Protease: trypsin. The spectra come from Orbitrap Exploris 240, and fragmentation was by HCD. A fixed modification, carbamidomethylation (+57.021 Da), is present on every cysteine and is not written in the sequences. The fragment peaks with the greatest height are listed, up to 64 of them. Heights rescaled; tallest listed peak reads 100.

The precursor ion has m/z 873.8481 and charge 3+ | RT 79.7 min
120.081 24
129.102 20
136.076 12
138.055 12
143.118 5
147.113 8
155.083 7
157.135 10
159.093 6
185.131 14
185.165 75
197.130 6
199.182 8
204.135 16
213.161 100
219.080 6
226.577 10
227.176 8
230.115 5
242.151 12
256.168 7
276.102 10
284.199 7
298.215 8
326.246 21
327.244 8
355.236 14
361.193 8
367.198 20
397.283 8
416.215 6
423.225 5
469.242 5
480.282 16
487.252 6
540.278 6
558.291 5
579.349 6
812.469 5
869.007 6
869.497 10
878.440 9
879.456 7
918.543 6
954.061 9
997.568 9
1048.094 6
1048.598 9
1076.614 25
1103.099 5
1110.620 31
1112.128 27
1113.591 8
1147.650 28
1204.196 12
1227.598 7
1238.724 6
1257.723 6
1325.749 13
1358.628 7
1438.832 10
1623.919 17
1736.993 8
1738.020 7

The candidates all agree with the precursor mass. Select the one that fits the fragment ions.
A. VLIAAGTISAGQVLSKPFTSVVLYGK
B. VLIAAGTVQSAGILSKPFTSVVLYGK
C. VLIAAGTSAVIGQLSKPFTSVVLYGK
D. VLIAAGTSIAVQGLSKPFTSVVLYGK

The answer is C, VLIAAGTSAVIGQLSKPFTSVVLYGK.

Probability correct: 99%
Peak assignments:
213.161 → b2
185.165 → a2
1110.620 → y10
1147.650 → y23++
1112.128 → y22++
1076.614 → y21++
120.081 → Imm-F
326.246 → b3
367.198 → y3
129.102 → y1-H2O
1623.919 → y15
480.282 → y4
204.135 → y2
185.131 → int(IA)
1325.749 → y12
242.151 → int(QL)
136.076 → Imm-Y
1204.196 → y24++
157.135 → int(IA-CO)
1438.832 → y13
1048.598 → y20++ M+1
954.061 → y18++
997.568 → y19++
397.283 → b4
298.215 → int(LIA)
1736.993 → y16
147.113 → y1
199.182 → int(LI-CO)
227.176 → int(LI)
256.168 → int(IAA)
284.199 → int(AVI)
579.349 → y5
1238.724 → y11
1048.094 → y20++
869.007 → y16++
918.543 → y17++
812.469 → y15++
230.115 → int(AGT)